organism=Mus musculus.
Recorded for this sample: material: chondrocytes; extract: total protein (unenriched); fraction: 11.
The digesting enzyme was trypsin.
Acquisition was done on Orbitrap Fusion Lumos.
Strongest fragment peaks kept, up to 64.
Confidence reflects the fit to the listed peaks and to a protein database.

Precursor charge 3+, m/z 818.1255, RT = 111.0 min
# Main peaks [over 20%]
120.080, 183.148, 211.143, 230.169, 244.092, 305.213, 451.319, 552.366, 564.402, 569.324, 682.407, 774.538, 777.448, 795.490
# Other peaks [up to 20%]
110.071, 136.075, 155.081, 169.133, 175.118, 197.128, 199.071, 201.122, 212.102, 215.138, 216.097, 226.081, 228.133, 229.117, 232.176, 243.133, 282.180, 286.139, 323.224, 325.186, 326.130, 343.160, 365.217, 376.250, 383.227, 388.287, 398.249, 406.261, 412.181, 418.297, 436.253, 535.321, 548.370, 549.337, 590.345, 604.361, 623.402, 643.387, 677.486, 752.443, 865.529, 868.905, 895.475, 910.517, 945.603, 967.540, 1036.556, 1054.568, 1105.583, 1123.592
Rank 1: NEVSLNPLPLATEEGNPLLK(tmtpro)
Match confidence: 90%
Molecular formula: C103[13C]7H183N25[15N]2O35 | Error: +0.1 ppm | Intensity explained: 36% | Cleavages seen: 7 of 19 | Observed mass: 2451.355 Da | Residues the ladder does not order: N1-E2, S4-E14, G15-N16
Fragment assignments: y1 at 451.319, y2 at 564.402, y3 at 677.486, y4 at 774.538, y6 at 945.603, b2 at 244.092, b3 at 343.160, b2-H2O at 226.081, b3-NH3 at 326.130, b4-H2O at 412.181, a2 at 216.097, internal-PLA at 282.180, internal-LNP at 325.186, internal-PLAT at 383.227, whole tag at 305.213